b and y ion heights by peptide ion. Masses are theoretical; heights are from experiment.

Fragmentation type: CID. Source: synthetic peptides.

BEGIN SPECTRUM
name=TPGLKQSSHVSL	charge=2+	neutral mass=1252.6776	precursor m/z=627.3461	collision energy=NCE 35
MZ | Relative | assignment
199.108 | 9 | b2
219.134 | 11 | y2
256.129 | 16 | b3
313.187 | 1 | b6++
315.166 | 1 | y6++
318.202 | 12 | y3
369.213 | 44 | b4
379.196 | 2 | y7++
400.219 | 3 | b8++
443.243 | 10 | y8++
455.261 | 79 | y4
468.749 | 256 | b9++
497.308 | 22 | b5
499.785 | 12 | y9++
518.283 | 999 | b10++
528.296 | 124 | y10++
542.293 | 23 | y5
561.799 | 340 | b11++
576.822 | 78 | y11++
712.399 | 17 | b7
757.384 | 22 | y7
799.431 | 22 | b8
885.479 | 53 | y8
936.490 | 56 | b9
998.563 | 13 | y9
1035.558 | 12 | b10
1055.584 | 21 | y10
1122.590 | 1 | b11
1152.637 | 1 | y11
END SPECTRUM

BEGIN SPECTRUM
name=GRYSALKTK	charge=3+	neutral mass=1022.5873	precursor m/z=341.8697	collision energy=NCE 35
MZ | Relative | assignment
147.113 | 365 | y1
189.100 | 54 | b3++
214.130 | 231 | b2
232.616 | 82 | b4++
245.173 | 920 | y4++
248.160 | 488 | y2
268.135 | 221 | b5++
280.692 | 211 | y5++
324.208 | 832 | y6++
376.255 | 850 | y3
377.193 | 257 | b3
388.724 | 125 | b7++
405.740 | 135 | y7++
439.248 | 545 | b8++
464.225 | 371 | b4
483.790 | 179 | y8++
489.340 | 775 | y4
535.262 | 999 | b5
560.377 | 169 | y5
647.409 | 8 | y6
648.346 | 331 | b6
776.441 | 15 | b7
END SPECTRUM

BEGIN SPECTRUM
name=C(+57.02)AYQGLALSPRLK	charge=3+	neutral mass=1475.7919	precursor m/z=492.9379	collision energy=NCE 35
MZ | Relative | assignment
147.113 | 25 | y1
208.653 | 8 | y3++
232.075 | 99 | b2
257.179 | 27 | y4++
260.197 | 55 | y2
300.695 | 55 | y5++
357.237 | 64 | y6++
392.756 | 91 | y7++
395.138 | 90 | b3
416.298 | 76 | y3
449.298 | 74 | y8++
477.808 | 260 | y9++
513.351 | 205 | y4
523.197 | 24 | b4
541.838 | 197 | y10++
580.218 | 72 | b5
600.383 | 226 | y5
609.308 | 68 | b11++
623.369 | 999 | y11++
658.888 | 107 | y12++
665.850 | 52 | b12++
693.302 | 63 | b6
713.467 | 117 | y6
764.340 | 98 | b7
784.504 | 70 | y7
877.424 | 15 | b8
897.588 | 6 | y8
954.609 | 15 | y9
964.456 | 3 | b9
1061.508 | 1 | b10
END SPECTRUM

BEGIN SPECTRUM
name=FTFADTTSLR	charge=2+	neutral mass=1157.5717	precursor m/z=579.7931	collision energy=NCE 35
MZ | Relative | assignment
175.119 | 16 | y1
249.123 | 231 | b2
288.203 | 36 | y2
289.169 | 3 | y5++
375.235 | 114 | y3
396.192 | 50 | b3
455.735 | 311 | y8++
467.229 | 137 | b4
476.283 | 133 | y4
506.259 | 57 | y9++
577.330 | 1 | y5
582.256 | 1 | b5
683.304 | 48 | b6
692.357 | 506 | y6
763.394 | 470 | y7
784.351 | 33 | b7
871.383 | 15 | b8
910.463 | 999 | y8
984.467 | 24 | b9
1011.511 | 44 | y9
END SPECTRUM

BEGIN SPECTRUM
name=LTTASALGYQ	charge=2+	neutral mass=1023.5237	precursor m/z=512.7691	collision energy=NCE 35
MZ | Relative | assignment
147.076 | 57 | y1
215.139 | 15 | b2
310.140 | 92 | y2
316.187 | 67 | b3
367.161 | 834 | y3
387.224 | 91 | b4
474.256 | 284 | b5
480.245 | 806 | y4
545.293 | 430 | b6
551.282 | 454 | y5
638.314 | 245 | y6
658.377 | 999 | b7
709.352 | 52 | y7
715.398 | 200 | b8
810.399 | 46 | y8
878.462 | 270 | b9
911.447 | 12 | y9
END SPECTRUM

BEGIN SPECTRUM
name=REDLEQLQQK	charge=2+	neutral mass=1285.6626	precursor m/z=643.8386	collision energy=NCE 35
MZ | Relative | assignment
275.171 | 100 | y2
286.151 | 63 | b2
322.156 | 18 | b5++
322.690 | 18 | y5++
386.185 | 240 | b6++
387.211 | 36 | y6++
401.178 | 630 | b3
403.230 | 63 | y3
442.727 | 85 | b7++
443.753 | 1 | y7++
506.757 | 35 | b8++
514.262 | 255 | b4
516.314 | 157 | y4
570.786 | 100 | b9++
771.363 | 682 | b6
773.415 | 86 | y6
884.447 | 773 | b7
886.499 | 530 | y7
1001.526 | 73 | y8
1012.506 | 999 | b8
1130.569 | 35 | y9
1140.564 | 415 | b9
END SPECTRUM

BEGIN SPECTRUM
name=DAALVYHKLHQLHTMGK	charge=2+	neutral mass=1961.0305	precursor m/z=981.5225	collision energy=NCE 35
MZ | Relative | assignment
335.175 | 75 | y3
371.193 | 135 | b4
436.222 | 222 | y4
470.261 | 104 | b5
476.245 | 16 | y8++
506.285 | 16 | b9++
573.281 | 316 | y5
633.324 | 113 | b6
665.364 | 109 | y11++
686.365 | 265 | y6
695.385 | 54 | b12++
746.896 | 291 | y12++
763.915 | 217 | b13++
770.383 | 337 | b7
796.430 | 328 | y13++
814.424 | 648 | y7
814.439 | 648 | b14++
852.972 | 88 | y14++
879.959 | 999 | b15++
888.491 | 72 | y15++
898.478 | 391 | b8
908.470 | 619 | b16++
924.009 | 720 | y16++
951.483 | 698 | y8
1011.562 | 314 | b9
1064.567 | 540 | y9
1148.621 | 310 | b10
1192.662 | 420 | y10
1276.680 | 308 | b11
1329.721 | 422 | y11
1389.764 | 480 | b12
1492.784 | 377 | y12
1526.823 | 309 | b13
1591.853 | 86 | y13
1627.870 | 40 | b14
1704.937 | 6 | y14
1775.974 | 6 | y15
1815.932 | 5 | b16
END SPECTRUM

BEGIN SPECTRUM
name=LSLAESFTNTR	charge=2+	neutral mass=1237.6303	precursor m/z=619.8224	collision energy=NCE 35
MZ | Relative | assignment
175.119 | 3 | y1
201.123 | 67 | b2
276.167 | 89 | y2
314.207 | 128 | b3
319.666 | 1 | y5++
363.182 | 1 | y6++
385.245 | 192 | b4
390.210 | 240 | y3
427.704 | 17 | y7++
463.222 | 10 | y8++
491.257 | 446 | y4
514.287 | 255 | b5
519.764 | 423 | y9++
563.280 | 97 | y10++
601.319 | 196 | b6
638.326 | 413 | y5
725.358 | 999 | y6
748.388 | 111 | b7
849.435 | 64 | b8
854.400 | 912 | y7
925.437 | 578 | y8
963.478 | 47 | b9
1038.521 | 177 | y9
1064.526 | 30 | b10
1125.553 | 40 | y10
END SPECTRUM

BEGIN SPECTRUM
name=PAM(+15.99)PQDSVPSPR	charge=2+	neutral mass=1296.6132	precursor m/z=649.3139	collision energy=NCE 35
MZ | Relative | assignment
272.172 | 22 | y2
316.133 | 276 | b3
359.204 | 22 | y3
379.196 | 3 | y7++
413.185 | 7 | b4
443.225 | 6 | y8++
456.257 | 386 | y4
491.751 | 74 | y9++
541.244 | 31 | b5
555.325 | 50 | y5
565.269 | 336 | y10++
600.788 | 15 | y11++
642.357 | 243 | y6
656.271 | 96 | b6
743.303 | 20 | b7
757.384 | 62 | y7
842.371 | 106 | b8
885.442 | 24 | y8
939.424 | 13 | b9
982.495 | 999 | y9
1026.456 | 11 | b10
1123.509 | 3 | b11
1129.531 | 42 | y10
1200.568 | 10 | y11
END SPECTRUM